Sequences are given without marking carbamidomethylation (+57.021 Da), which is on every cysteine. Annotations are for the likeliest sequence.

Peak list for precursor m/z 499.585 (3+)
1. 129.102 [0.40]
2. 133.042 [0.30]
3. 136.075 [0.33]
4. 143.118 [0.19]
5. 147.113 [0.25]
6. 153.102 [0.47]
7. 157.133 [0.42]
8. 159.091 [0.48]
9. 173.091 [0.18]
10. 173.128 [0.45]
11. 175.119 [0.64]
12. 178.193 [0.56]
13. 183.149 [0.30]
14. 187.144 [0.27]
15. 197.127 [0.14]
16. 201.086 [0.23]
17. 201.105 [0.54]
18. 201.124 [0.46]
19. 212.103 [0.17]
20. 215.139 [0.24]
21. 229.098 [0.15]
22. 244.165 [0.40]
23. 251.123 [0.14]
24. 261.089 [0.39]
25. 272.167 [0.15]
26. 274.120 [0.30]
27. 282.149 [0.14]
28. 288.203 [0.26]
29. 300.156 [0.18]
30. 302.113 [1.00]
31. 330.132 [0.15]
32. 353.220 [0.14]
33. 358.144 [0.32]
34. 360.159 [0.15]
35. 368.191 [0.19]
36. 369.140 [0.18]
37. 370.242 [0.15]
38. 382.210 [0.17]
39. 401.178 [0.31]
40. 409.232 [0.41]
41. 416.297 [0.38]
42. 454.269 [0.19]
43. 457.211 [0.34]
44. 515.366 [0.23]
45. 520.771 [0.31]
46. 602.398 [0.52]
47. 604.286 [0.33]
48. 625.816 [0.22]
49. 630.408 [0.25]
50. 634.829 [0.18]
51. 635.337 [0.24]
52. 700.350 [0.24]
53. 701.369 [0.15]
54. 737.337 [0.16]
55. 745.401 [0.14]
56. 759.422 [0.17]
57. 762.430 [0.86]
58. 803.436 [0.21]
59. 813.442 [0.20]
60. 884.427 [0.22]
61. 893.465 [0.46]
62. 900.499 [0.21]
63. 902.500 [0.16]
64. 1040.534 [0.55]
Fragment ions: 175.12 [y1 +R], 416.30 [y3 +LK], 515.37 [y4 +V], 602.40 [y5 +S], 762.43 [y6 +C], 893.47 [y7 +M], 1040.53 [y8 +F], 520.77 [y8(2+)], 634.83 [y10(2+) +EV], 700.35 [y11(2+) +M], 229.10 [b2 +PM], 358.14 [b3 +E], 457.21 [b4 +V], 604.29 [b5 +F], 745.40 [y6-NH3], 625.82 [y10-H2O(2+)], 201.11 [a2], 360.16 [MEV internal], 133.04 [imm(C(cam))], 635.34 [y10(2+) iso1]
Peptide: PMEVFMCSVLKR
Reliability: 99%
Calculated mass: 1495.7349 Da
Intensity explained: 37%
Bond coverage: 10 of 11
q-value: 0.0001
Residues the ladder does not order: L10-K11

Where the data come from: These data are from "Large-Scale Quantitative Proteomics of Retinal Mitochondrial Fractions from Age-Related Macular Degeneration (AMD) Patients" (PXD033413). organism=Homo sapiens. Recorded for this sample: material: retinal pigment epithelium, organelle-enriched fraction; clinical group: no AMD (Minnesota Grading System stage 1). Enzymatic digestion was performed using trypsin. Spectra from Orbitrap Fusion Lumos.